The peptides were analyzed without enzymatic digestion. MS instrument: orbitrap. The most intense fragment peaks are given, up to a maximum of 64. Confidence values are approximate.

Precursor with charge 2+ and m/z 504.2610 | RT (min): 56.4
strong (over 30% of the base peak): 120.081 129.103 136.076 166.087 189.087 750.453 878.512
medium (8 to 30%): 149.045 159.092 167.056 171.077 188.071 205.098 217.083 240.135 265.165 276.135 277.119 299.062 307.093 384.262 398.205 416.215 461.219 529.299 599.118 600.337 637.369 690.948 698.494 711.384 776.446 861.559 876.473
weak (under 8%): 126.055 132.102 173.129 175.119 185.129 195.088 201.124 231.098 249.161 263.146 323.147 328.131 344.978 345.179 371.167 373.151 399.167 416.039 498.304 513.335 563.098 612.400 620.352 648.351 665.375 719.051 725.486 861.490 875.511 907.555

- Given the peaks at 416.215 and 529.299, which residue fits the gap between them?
  The gap amounts to 113.084; the matching residue is leucine or isoleucine (L/I) at residue mass 113.084.

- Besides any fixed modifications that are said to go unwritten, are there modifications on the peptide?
  No, none.

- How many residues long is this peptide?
  Its length is 9 residues.

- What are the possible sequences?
  SEKALANQF
Estimated confidence: secure, 99%

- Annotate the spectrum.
  immonium F (120.081) | y1 (166.087) | a2 (189.087) | b2 (217.083) | y2-18 (276.135) | y2-17 (277.119) | b3 (345.179) | int. KALA (384.262) | b4-18 (398.205) | b4 (416.215) | b5 (529.299) | b6 (600.337)

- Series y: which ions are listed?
  y1.

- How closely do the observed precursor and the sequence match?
  Calc. m/z 504.2615, error -0.9 ppm.